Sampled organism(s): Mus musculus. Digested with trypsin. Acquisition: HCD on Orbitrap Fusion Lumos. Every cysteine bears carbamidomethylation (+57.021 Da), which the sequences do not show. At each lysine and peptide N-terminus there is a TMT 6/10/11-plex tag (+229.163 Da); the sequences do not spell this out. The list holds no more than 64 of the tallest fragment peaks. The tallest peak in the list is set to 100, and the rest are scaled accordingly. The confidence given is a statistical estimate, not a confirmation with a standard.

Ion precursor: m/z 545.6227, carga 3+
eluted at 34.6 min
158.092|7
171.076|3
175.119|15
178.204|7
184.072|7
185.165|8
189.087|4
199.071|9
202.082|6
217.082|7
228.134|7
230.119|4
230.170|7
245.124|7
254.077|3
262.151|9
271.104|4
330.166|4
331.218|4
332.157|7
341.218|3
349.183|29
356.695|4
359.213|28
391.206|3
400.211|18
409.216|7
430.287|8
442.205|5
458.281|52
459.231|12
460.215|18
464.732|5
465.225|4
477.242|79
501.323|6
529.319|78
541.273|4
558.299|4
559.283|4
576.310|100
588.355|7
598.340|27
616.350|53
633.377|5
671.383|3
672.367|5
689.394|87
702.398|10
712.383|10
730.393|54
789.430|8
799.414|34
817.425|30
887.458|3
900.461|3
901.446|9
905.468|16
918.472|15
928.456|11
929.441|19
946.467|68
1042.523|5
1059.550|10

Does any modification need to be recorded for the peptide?
No.

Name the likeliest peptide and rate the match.
EVASNSELVQSSR
Probability correct: 0.99

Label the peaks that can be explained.
158.09: y1-NH3; 175.12: y1; 184.07: SN-H2O internal; 189.09: SE-CO internal; 199.07: SE-H2O internal; 202.08: SN internal; 217.08: SE internal; 228.13: VQ internal; 230.12: y4-H2O++; 230.17: cleaved tag; 245.12: y2-NH3; 262.15: y2; 330.17: SEL internal; 331.22: a1; 332.16: y3-NH3; 341.22: LVQ internal; 349.18: y3; 359.21: b1; 430.29: a2; 458.28: b2; 459.23: y4-H2O; 460.22: y4-NH3; 477.24: y4; 501.32: a3; 529.32: b3; 558.30: y5-H2O; 559.28: y5-NH3; 576.31: y5; 588.36: a4; 598.34: b4-H2O; 616.35: b4; 671.38: y6-H2O; 672.37: y6-NH3; 689.39: y6; 702.40: a5; 712.38: b5-H2O; 730.39: b5; 789.43: a6; 799.41: b6-H2O; 817.43: b6; 887.46: y8-H2O; 905.47: y8; 918.47: a7; 928.46: b7-H2O; 929.44: b7-NH3; 946.47: b7; 1042.52: b8-NH3; 1059.55: b8

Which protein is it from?
Keratin, type I cytoskeletal 16 (KRT16, P08779, Homo sapiens), residues 318 to 330.

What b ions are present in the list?
b1, b2, b3, b4, b5, b6, b7 and b8.

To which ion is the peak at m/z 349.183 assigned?
The signal at m/z 349.183 is annotated y3: the last 3 residues (SSR), charge 1+.

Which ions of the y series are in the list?
y1, y2, y3, y4, y5, y6 and y8.